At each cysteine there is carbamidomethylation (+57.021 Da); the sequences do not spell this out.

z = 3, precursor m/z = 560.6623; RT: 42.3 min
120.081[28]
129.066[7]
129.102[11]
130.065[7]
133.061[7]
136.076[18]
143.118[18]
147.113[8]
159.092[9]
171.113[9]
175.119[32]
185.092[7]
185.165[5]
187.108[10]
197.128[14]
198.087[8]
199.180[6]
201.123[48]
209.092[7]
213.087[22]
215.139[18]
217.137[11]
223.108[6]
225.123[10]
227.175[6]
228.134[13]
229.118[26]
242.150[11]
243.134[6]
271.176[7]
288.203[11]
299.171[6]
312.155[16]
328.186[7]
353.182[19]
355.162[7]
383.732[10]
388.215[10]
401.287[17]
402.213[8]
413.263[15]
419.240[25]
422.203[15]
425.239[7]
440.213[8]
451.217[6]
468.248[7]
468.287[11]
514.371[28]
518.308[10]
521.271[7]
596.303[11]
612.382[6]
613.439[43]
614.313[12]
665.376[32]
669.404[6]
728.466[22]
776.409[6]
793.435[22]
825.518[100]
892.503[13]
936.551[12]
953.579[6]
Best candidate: ELQSVGIQPDVLILR
Certainty: 0.99
Mass error: +2.0 ppm
Intensity explained: 55%
Bonds covered: 10 of 14
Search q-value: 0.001
Precursor neutral mass: 1678.965 Da
Ions assigned: int GI-CO = 143.118 | int GI = 171.113 | y(1) = 175.119 | int PD-CO = 185.092 | int SV = 187.108 | int LI-CO = 199.180 | int PD = 213.087 | a(2) = 215.139 | b(2)-H2O = 225.123 | int LI = 227.175 | int LQ = 242.150 | b(2) = 243.134 | y(2)-NH3 = 271.176 | y(2) = 288.203 | int GIQ = 299.171 | int PDV = 312.155 | int DVL = 328.186 | b(3)-H2O = 353.182 | y(3) = 401.287 | y(7)++ = 413.263 | int PDVL = 425.239 | b(4)-H2O = 440.213 | y(8)-H2O++ = 468.287 | y(4) = 514.371 | b(6)-H2O = 596.303 | y(5) = 613.439 | b(6) = 614.313 | y(6) = 728.466 | y(7) = 825.518 | y(8)-NH3 = 936.551 | y(8) = 953.579

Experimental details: The peptides result from digestion with trypsin. Fragmentation was carried out by HCD, with Q Exactive as the instrument.